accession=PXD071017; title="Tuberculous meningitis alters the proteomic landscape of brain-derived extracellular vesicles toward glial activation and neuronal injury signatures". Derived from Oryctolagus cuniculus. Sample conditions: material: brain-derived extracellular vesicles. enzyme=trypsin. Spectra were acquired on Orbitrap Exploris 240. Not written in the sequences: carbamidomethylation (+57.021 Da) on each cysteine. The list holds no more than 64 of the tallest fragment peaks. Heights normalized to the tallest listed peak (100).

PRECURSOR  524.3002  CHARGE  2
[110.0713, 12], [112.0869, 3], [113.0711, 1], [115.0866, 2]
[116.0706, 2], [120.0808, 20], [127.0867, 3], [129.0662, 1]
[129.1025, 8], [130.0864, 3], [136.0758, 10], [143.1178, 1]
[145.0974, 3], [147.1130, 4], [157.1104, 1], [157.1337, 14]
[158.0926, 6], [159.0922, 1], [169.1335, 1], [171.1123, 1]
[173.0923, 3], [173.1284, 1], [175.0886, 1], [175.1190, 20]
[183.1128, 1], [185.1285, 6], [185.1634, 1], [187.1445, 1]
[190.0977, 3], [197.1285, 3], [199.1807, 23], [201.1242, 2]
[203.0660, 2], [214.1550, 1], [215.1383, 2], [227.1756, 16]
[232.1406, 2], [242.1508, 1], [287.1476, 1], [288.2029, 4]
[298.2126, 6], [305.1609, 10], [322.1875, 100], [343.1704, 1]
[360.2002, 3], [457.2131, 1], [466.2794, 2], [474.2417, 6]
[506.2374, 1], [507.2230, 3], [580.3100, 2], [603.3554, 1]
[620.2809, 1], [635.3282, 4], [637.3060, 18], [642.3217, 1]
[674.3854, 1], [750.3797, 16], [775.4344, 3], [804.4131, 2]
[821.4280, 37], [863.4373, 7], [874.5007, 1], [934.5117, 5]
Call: LLALYNQGR 99%
Error: -1.4 ppm | Matched intensity: 42% | Bonds covered: 8 of 8 | Protein match: Synaptic vesicle membrane protein VAT-1 homolog (BRCA1, A0A5F9DMG2) | Location: 368-376 | Species: Oryctolagus cuniculus | Neutral mass: 1046.586 Da
Fragment matches: y1 at 175.12; y2 at 232.14; y3 at 360.20; y4 at 474.24; y5 at 637.31; y7 at 821.43; y8 at 934.51; b2 at 227.18; b3 at 298.21; y1-H2O at 157.11; y1-NH3 at 158.09; y3-NH3 at 343.17; y4-NH3 at 457.21; y5-NH3 at 620.28; a2 at 199.18; int. LA-CO at 157.13; int. LA at 185.13; immonium R-NH3 at 112.09; immonium Y at 136.08